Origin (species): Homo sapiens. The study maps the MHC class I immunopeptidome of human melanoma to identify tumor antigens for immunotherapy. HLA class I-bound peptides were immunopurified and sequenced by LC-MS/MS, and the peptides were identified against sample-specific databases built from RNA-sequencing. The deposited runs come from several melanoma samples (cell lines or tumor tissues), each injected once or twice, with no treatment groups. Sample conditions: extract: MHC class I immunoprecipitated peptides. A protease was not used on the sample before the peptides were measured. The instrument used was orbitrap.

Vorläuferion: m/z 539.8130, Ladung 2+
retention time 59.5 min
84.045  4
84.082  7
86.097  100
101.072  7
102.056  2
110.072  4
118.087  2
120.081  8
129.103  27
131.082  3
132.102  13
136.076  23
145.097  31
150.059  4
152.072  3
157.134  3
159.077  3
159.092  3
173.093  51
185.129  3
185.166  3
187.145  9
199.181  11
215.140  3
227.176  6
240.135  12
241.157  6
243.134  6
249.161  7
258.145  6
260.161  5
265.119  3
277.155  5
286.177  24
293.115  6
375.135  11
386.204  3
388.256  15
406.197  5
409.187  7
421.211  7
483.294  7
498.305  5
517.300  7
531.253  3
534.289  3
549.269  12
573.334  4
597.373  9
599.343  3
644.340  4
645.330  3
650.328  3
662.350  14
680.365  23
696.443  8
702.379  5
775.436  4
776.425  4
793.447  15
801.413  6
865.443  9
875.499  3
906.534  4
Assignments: imm. E-H2O 84.045, imm. K-NH3 84.082, imm. L/I 86.097, imm. Q 101.072, imm. E 102.056, y1+ 132.102, imm. Y 136.076, a2+ 145.097, internal AI-CO 157.134, b2+ 173.093, internal AI 185.129, internal IL-CO 199.181, internal IL 227.176, internal EK-H2O 240.135, y2-NH3+ 243.134, internal LY-CO 249.161, internal EK 258.145, y2+ 260.161, internal YE-CO 265.119, internal LY 277.155, b3+ 286.177, internal YE 293.115, internal EKQ 386.204, y3+ 388.256, internal LYE 406.197, internal YEK 421.211, y4+ 517.300, internal LYEK 534.289, internal YEKQ 549.269, y5-H2O+ 662.350, y5+ 680.365, y6-H2O+ 775.436, y6-NH3+ 776.425, y6+ 793.447, y7+ 906.534
ID: TAILYEKQL, confident
Formula: C50H83N11O15 | Theoretical neutral mass: 1077.6070 Da | Organism: Homo sapiens | Observed mass: 1077.611 Da